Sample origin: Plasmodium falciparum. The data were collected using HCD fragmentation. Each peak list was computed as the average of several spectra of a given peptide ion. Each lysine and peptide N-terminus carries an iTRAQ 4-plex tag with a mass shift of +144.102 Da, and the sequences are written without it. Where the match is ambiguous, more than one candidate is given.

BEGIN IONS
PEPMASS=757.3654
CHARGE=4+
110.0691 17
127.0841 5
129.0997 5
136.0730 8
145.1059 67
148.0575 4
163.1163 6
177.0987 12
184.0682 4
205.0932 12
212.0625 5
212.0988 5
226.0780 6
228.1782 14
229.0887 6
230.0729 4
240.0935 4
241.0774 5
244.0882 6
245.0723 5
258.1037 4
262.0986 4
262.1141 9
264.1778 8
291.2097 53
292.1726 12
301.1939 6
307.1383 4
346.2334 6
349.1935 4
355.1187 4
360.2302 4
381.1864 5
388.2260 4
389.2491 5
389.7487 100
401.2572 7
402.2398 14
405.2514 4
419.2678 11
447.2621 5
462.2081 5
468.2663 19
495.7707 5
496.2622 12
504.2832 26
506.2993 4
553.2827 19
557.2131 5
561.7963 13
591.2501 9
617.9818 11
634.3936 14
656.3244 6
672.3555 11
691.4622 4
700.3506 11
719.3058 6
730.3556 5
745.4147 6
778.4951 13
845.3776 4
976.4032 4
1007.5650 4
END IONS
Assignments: y(1) at 291.2097, y(2) at 419.2678, y(3) at 691.4622, y(3)^2+ at 346.2334, y(4) at 778.4951, y(4)^2+ at 389.7487, y(5)^2+ at 447.2621, y(6) at 1007.5650, y(6)^2+ at 504.2832, y(7)^2+ at 561.7963, y(12)^3+ at 617.9818, y(13)^3+ at 656.3244, b(1) at 292.1726, b(2) at 349.1935, b(3) at 496.2622, b(4) at 553.2827, b(5) at 700.3506, y(2)-H2O at 401.2572, y(2)-NH3 at 402.2398, y(6)-NH3^2+ at 495.7707, a(1) at 264.1778, a(3) at 468.2663, a(5) at 672.3555, GF-CO internal at 177.0987, GF internal at 205.0932, NN internal at 229.0887, ND internal at 230.0729, GFG internal at 262.1141, SK internal at 360.2302, DK internal at 388.2260, cleaved tag at 145.1059
Proposed sequence: FGFGFMNDDKNNNDDNDSKQK, 99%
Mods: only the fixed ones | Calculated monoisotopic mass: 3025.4323 Da | Explained intensity: 71% | Backbone bonds with an ion: 14 of 20